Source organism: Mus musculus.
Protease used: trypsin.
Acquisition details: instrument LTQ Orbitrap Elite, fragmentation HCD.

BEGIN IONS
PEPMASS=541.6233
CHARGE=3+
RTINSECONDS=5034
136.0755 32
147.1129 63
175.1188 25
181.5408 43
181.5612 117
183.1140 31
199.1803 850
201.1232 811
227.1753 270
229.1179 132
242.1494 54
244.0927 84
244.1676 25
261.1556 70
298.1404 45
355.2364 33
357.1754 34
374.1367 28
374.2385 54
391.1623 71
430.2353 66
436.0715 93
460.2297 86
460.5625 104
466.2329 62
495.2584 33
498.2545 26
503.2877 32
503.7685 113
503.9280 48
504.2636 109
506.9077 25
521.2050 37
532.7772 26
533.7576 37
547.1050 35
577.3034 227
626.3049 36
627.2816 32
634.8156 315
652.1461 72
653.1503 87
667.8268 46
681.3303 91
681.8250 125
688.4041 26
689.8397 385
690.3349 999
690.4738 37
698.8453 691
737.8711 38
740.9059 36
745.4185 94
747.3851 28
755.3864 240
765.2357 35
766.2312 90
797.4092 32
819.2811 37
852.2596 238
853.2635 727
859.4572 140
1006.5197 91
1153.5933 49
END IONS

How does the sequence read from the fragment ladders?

The 3+ precursor at m/z 541.6233 corresponds to a neutral mass of 1621.848 Da.

y ladder (C-terminus first), start = water + proton (19.018):
y1 147.1129: +128.0951 = K
y2 261.1556: +114.0427 = N
y3 374.2385: +113.0829 = L/I
y4 503.2877: +129.0492 = E
y5 688.4041: +185.1164 = K(+57.02)
y6 745.4185: +57.0144 = G
y7 859.4572: +114.0387 = N
y8 1006.5197: +147.0625 = F
y9 1153.5933: +147.0736 = F
Final y -> MH+: 469.26 = a gap, left open

Reading from the N-terminal end, the b series starts at a proton (1.007):
b2 227.1753: +226.1680 = maybe L/I + L/I
b3 355.2364: +128.0611 = Q

Joining the ladders at b 355.2364 and y 1153.5933: 115.03 = D

So far the sequence reads <gap 226.1680>QDFFNGK[Carbamidomethyl]ELNK, with masses in place of the unread parts. L stands for leucine or isoleucine, which have the same mass.

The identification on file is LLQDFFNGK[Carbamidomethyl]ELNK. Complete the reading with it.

226.1680 Da is LL, whose residues add up to 226.168.
The whole peptide comes to 1621.846 Da, against 1621.848 measured.

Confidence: high
Lower-ranked matches: LLQDFFNGKE[Carbamidomethyl]LNK (very low)
Ion assignments under the best match: {"y1": 147.1129, "a2": 199.1803, "b2": 227.1753, "internal-LQ": 242.1494, "internal-QD": 244.0927, "y2": 261.1556, "b3": 355.2364, "internal-LQD": 357.1754, "y3": 374.2385, "internal-QDF": 391.1623, "y7++": 430.2353, "y11+++": 466.2329, "y8-NH3++": 495.2584, "y4": 503.2877, "y8++": 503.7685, "y12+++": 503.9280, "y9++": 577.3034, "y10-NH3++": 626.3049, "y10++": 634.8156, "y5": 688.4041, "y11-H2O++": 689.8397, "y11-NH3++": 690.3349, "y11++": 698.8453, "y6": 745.4185, "y12++": 755.3864, "y7": 859.4572, "y8": 1006.5197, "y9": 1153.5933}